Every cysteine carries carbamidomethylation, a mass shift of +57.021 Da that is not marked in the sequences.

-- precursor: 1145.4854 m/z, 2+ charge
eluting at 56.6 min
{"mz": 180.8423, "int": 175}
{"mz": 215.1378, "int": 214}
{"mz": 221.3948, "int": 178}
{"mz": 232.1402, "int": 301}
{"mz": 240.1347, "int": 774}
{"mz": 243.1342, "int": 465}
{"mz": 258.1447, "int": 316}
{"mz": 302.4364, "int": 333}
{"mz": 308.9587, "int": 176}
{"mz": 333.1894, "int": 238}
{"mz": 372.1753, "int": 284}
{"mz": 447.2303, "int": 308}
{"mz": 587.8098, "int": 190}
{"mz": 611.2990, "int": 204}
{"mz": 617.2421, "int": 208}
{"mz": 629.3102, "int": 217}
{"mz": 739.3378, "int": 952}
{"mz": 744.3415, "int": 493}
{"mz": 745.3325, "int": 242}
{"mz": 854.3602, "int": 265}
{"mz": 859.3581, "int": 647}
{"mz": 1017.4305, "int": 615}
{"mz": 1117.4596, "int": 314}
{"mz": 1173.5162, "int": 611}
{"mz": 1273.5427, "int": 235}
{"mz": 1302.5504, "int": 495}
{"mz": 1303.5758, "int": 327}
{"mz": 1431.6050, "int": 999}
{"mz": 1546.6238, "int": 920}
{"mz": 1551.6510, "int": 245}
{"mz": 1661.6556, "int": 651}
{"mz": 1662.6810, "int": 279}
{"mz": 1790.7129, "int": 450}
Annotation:
232.1402 y2 +GR
333.1894 y3 +T
447.2303 y4 +N
739.3378 y6 +YE
854.3602 y7 +D
1017.4305 y8 +Y
1173.5162 y10 +GV
1302.5504 y11 +E
1431.6050 y12 +E
1546.6238 y13 +N[+0.9840]
1661.6556 y14 +D
1790.7129 y15 +E
243.1342 b2 +LE
372.1753 b3 +E
629.3102 b5 +KE
744.3415 b6 +D
859.3581 b7 +N[+0.9840]
1117.4596 b9 +EE
1273.5427 b11 +GV
1551.6510 b13 +YD
611.2990 b5-H2O
215.1378 a2
240.1347 int EK-H2O
258.1447 int EK
Proposed peptide: LEEKEDN[+0.9840]EEGVYDYENTGR (99%)
PTMs: deamidation on N7
Precursor error: +0.2 ppm
Intensity explained: 84%
Cleavages seen: 14 of 18
Observed mass: 2288.956 Da

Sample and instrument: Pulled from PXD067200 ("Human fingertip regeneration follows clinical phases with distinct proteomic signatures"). In terms of species, the sample is from Homo sapiens. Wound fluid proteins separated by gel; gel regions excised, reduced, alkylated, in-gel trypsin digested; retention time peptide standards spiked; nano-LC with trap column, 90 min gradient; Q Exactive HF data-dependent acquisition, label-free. Conditions of this sample: material: wound fluid; clinical group: fingertip amputation wound; treatment: silicone finger cap. enzyme=trypsin. Which instrument? Q Exactive HF.